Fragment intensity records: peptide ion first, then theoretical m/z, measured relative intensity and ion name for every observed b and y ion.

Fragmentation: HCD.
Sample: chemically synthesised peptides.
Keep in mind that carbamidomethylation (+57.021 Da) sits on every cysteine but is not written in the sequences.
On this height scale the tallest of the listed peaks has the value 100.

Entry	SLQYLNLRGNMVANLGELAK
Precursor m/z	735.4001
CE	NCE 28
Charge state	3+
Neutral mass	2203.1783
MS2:
147.113:7 = y1
201.123:30 = b2
218.150:9 = y2
329.182:22 = b3
331.234:8 = y3
460.277:3 = y4
492.245:10 = b4
517.298:16 = y5
580.311:2 = y11^2
605.329:3 = b5
630.382:6 = y6
645.835:5 = b11^2
686.872:12 = y13^2
719.372:1 = b6
743.414:10 = y14^2
744.425:16 = y7
800.435:42 = y15^2
815.462:42 = y8
832.456:1 = b7
856.977:53 = y16^2
914.531:11 = y9
938.509:100 = y17^2
988.557:2 = b8
994.025:21 = b18^2
1002.538:66 = y18^2
1045.571:5 = y10
1159.622:3 = b10
1290.662:1 = b11

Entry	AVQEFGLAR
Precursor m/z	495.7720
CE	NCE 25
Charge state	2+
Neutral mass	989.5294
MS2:
171.113:42 = b2
175.119:5 = y1
246.156:21 = y2
282.169:13 = y5^2
299.171:23 = b3
359.240:7 = y3
410.719:51 = y7^2
416.262:45 = y4
428.214:12 = b4
460.253:8 = y8^2
563.330:55 = y5
575.282:3 = b5
632.304:3 = b6
692.373:76 = y6
745.388:1 = b7
820.431:100 = y7

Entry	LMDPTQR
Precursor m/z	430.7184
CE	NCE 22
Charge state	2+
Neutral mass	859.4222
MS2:
175.119:2 = y1
245.132:25 = b2
251.143:4 = y4^2
308.656:5 = y5^2
360.159:18 = b3
374.176:3 = y6^2
404.225:2 = y3
501.278:72 = y4
616.305:100 = y5
747.345:21 = y6

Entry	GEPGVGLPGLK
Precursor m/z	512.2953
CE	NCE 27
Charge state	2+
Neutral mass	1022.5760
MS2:
147.113:1 = y1
187.071:4 = b2
414.271:5 = y4
419.263:100 = y9^2
440.214:2 = b5
584.377:10 = y6
683.445:3 = y7
740.466:7 = y8
837.519:11 = y9